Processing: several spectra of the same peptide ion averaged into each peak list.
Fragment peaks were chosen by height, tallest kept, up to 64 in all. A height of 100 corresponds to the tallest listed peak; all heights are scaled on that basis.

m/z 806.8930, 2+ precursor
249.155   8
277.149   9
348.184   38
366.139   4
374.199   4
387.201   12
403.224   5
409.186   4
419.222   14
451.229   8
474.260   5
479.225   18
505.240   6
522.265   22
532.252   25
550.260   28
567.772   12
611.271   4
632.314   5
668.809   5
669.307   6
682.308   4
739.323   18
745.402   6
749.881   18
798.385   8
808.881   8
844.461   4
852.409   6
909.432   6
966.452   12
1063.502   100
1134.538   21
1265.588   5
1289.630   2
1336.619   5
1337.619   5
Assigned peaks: 611.27 [y5], 682.31 [y6], 739.32 [y7], 852.41 [y8], 909.43 [y9], 966.45 [y10], 1063.50 [y11], 532.25 [y11 2+], 1134.54 [y12], 567.77 [y12 2+], 1265.59 [y13], 1336.62 [y14], 668.81 [y14 2+], 277.15 [b2], 348.18 [b3], 479.23 [b4], 550.26 [b5], 249.16 [a2], 451.23 [a4], 522.27 [a5], 798.39 [parent-NH3 2+], 387.20 [internal-LAMA], 669.31 [y14 2+ 13C], 1337.62 [y14 13C]
ID: YLAMAPGGLGAYSDAR (0.99)
Modifications: none
Chemical formula: C71H109N19O22S
Share of listed intensity explained: 82%
Residues the ladder does not order: Y1-L2, Y12-R16

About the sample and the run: Source organism: Zea mays. The method of fragmentation was CID.